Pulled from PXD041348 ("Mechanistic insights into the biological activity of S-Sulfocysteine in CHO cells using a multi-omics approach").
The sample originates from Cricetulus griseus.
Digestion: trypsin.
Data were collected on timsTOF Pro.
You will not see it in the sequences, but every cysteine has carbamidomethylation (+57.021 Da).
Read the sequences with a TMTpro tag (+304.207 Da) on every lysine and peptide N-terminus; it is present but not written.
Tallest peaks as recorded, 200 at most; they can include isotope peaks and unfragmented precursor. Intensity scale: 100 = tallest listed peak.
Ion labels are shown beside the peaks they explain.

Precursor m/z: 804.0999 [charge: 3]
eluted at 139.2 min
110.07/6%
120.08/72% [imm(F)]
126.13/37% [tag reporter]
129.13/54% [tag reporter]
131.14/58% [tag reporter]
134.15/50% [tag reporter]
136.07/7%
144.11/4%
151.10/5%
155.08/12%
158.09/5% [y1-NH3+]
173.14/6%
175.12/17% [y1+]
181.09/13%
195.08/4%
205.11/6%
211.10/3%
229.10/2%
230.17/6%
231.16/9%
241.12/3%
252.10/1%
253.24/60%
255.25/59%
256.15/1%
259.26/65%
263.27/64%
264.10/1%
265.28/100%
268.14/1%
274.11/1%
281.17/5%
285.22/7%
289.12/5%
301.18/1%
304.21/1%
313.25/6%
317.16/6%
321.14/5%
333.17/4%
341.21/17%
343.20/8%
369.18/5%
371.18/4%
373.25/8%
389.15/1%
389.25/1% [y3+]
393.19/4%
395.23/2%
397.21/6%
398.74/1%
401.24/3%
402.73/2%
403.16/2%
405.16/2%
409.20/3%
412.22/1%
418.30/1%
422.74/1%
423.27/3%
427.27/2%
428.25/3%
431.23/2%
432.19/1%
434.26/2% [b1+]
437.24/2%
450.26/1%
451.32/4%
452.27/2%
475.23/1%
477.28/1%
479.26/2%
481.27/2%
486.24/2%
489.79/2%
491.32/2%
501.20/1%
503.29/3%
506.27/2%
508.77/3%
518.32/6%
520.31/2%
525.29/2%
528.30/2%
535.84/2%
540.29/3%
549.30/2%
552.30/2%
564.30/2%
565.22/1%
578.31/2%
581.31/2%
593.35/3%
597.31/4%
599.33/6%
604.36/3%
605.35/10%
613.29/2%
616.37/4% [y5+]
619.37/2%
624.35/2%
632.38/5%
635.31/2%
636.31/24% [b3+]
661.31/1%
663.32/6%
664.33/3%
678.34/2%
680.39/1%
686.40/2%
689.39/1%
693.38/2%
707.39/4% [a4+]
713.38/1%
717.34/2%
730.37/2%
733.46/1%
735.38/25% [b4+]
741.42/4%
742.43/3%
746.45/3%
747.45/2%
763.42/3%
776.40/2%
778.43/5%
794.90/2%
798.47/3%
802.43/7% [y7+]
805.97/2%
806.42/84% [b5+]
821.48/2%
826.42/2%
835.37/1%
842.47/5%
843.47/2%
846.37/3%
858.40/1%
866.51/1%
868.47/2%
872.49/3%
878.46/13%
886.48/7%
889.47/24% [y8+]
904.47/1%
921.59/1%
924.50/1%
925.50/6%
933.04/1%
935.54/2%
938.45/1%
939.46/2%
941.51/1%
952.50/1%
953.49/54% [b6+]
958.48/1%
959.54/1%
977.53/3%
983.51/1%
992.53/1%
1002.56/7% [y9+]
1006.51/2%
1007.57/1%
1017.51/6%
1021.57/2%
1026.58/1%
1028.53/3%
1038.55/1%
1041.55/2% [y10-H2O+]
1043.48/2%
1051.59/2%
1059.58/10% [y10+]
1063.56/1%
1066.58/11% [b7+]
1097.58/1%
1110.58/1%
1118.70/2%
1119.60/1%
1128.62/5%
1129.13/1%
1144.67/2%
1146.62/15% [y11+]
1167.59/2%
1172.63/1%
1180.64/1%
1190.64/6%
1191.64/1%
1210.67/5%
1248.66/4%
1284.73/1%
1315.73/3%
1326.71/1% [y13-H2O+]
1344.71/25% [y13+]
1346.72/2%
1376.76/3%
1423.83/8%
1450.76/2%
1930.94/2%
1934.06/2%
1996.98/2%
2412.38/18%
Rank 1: ESDVAFIPTSGLSGENLITR [99%]
Formula: C99[13C]7H173N25[15N]2O36 | Intensity explained: 40% | Backbone bonds with an ion: 14 of 19 | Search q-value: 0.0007 | From protein: HBS1-like protein (Hbs1l, A0A8C2N341) | Measured neutral mass: 2409.278 Da | Residues the ladder does not order: S2-D3, P8-T9, G14-E15, N16-L17, I18-T19